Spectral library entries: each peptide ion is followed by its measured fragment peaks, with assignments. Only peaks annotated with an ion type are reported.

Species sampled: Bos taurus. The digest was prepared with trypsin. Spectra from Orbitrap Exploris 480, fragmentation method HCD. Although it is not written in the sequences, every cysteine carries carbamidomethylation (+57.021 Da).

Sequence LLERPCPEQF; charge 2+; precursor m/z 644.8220
995.50 = 999 <b8> | 199.18 = 689 <a2> | 769.40 = 684 <b6> | 120.08 = 681 <F immonium>
967.50 = 584 <a8> | 276.13 = 431 <y2-H2O> | 1062.47 = 423 <y8> | 166.09 = 365 <y1>
277.12 = 354 <y2-NH3> | 741.41 = 316 <a6> | 227.18 = 292 <b2> | 512.32 = 276 <b4>
Confidence: 0.99